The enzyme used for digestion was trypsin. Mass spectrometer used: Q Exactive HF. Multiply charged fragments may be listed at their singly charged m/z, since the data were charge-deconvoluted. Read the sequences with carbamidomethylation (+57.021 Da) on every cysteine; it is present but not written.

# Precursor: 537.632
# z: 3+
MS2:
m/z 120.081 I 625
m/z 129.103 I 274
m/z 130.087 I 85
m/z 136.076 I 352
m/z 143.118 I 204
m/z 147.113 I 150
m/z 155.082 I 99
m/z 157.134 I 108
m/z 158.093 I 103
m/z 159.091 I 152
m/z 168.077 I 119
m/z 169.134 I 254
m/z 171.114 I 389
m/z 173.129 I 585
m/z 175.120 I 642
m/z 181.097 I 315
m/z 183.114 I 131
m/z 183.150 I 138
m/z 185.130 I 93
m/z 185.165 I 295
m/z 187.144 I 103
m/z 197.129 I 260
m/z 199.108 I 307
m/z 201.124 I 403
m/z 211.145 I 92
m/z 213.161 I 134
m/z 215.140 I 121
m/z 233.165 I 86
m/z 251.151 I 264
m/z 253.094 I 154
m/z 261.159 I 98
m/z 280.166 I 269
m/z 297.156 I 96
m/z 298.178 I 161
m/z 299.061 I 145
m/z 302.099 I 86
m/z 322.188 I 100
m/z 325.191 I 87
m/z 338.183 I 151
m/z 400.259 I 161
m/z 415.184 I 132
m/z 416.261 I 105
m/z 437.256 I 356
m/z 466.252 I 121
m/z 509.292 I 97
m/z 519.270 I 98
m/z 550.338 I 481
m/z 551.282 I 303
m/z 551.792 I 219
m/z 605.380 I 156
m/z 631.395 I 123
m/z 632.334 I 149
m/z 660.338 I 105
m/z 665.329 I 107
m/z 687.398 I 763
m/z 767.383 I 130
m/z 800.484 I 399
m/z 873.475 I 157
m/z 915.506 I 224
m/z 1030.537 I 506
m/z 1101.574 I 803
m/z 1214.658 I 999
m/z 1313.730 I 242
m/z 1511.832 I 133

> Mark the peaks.
- immonium Y, 136.076
- int(IA-CO), 157.134
- y1-NH3, 158.093
- a2, 169.134
- int(PT-CO), 171.114
- int(TV-CO), 173.129
- y1, 175.120
- int(PT-H2O), 181.097
- int(TV-H2O), 183.114
- int(IA), 185.130
- int(VI-CO), 185.165
- b2, 197.129
- int(PT), 199.108
- int(TV), 201.124
- int(VI), 213.161
- int(LH), 251.151
- b3-H2O, 280.166
- b3, 298.178
- int(ADD), 302.099
- y2, 338.183
- int(IADD), 415.184
- y3, 437.256
- y4, 550.338
- y5, 687.398
- y6, 800.484
- y7, 915.506
- y8, 1030.537
- y9, 1101.574
- y10, 1214.658
- y11, 1313.730
- y13, 1511.832

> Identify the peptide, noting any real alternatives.
VPTVIADDLHIVYR - 99%